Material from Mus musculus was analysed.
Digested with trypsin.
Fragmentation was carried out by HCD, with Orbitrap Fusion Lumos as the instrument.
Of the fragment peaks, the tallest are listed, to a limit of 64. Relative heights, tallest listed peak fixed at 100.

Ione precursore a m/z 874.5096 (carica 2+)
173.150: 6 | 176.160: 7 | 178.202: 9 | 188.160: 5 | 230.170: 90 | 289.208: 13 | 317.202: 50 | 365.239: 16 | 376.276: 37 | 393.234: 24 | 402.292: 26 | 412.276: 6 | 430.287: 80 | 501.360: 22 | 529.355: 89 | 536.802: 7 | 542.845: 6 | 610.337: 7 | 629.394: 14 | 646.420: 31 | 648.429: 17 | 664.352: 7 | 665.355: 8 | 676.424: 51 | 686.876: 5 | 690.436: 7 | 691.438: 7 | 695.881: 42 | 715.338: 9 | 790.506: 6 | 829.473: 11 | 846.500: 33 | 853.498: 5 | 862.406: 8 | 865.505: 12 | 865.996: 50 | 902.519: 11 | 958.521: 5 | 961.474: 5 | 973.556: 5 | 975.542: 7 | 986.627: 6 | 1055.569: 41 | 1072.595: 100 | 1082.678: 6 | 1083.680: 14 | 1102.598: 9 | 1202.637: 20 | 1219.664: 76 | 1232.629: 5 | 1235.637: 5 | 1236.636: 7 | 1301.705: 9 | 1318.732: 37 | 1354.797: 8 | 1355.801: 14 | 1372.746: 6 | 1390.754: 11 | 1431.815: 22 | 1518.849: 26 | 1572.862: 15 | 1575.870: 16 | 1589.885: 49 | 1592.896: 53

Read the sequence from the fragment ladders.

For the precursor at m/z 874.5096 in charge state 2+, the neutral mass is 1747.005 Da.

y ions, from the C-terminus, starting at water plus a proton (19.018):
y1 376.276: +357.258 = K(+229.16)
y3 646.420: +270.144 = possibly N + R (order not shown)
y5 846.500: +200.080 = possibly A + E (order not shown)
y6 975.542: +129.042 = E
y7 1072.595: +97.053 = P
y8 1219.664: +147.069 = F
y9 1318.732: +99.068 = V
y10 1431.815: +113.083 = L/I
Delta mass, final y ion to intact peptide (MH+): 316.20 = S with the terminal +229.16

b series, reading in from the N-terminus, initial value a proton (1.007):
b1 317.202: +316.195 = S with the terminal +229.16
b2 430.287: +113.085 = L/I
b3 529.355: +99.068 = V
b4 676.424: +147.069 = F
b6 902.519: +226.095 = possibly E + P (order not shown)
b7 973.556: +71.037 = A
b8 1102.598: +129.042 = E
b10 1372.746: +270.148 = possibly N + R (order not shown)
Last b -> MH+ - H2O (whole peptide): 357.26 = K(+229.16)

Result: [TMT6plex]-SLVFPEAE[gap 270.148]K[TMT6plex], incomplete where a mass is shown. Any L could be I.

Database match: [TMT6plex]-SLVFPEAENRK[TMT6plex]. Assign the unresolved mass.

270.148 Da is NR, whose residues add up to 270.144.
Total: 1747.003 Da calculated, 1747.005 Da from the precursor.

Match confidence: firm, 99%
Explained peaks:
- 230.17: whole tag
- 289.21: a1
- 317.20: b1
- 376.28: y1
- 402.29: a2
- 412.28: b2-H2O
- 430.29: b2
- 501.36: a3
- 529.36: b3
- 536.80: y7++
- 610.34: y8++
- 629.39: y3-NH3
- 646.42: y3
- 648.43: a4
- 676.42: b4
- 686.88: b10++
- 829.47: y5-NH3
- 846.50: y5
- 865.51: parent-H2O++
- 866.00: parent-NH3++
- 902.52: b6
- 958.52: y6-NH3
- 973.56: b7
- 975.54: y6
- 1055.57: y7-NH3
- 1072.60: y7
- 1102.60: b8
- 1202.64: y8-NH3
- 1219.66: y8
- 1301.71: y9-NH3
- 1318.73: y9
- 1372.75: b10
- 1431.82: y10